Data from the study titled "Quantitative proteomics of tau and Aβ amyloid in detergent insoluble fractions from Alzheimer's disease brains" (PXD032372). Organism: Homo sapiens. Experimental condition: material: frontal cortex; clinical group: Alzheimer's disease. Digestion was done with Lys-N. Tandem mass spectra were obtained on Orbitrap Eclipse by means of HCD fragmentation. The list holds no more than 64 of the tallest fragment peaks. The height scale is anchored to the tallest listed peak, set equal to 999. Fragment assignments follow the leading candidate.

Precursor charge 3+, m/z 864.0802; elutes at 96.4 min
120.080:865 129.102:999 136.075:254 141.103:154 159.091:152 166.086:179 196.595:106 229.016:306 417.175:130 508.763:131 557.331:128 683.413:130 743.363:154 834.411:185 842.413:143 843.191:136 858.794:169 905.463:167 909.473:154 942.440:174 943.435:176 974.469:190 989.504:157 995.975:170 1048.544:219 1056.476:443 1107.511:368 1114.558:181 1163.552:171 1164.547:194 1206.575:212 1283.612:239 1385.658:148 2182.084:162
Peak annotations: 120.08 (immonium F), 136.08 (immonium Y), 166.09 (y1), 557.33 (b5), 942.44 (y7), 943.44 (y7 M+1), 1056.48 (y8), 1107.51 (b9), 1163.55 (b19²⁺), 1206.58 (b10), 1283.61 (y10)
What it could be:
- KSLDLFNC(cam)EVTNLNDYRENVF | 90%
Formula: C113H172N30O38S; Calculated mass: 2589.2170 Da; Precursor error: +0.7 ppm; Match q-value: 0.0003; Protein's organism: Homo sapiens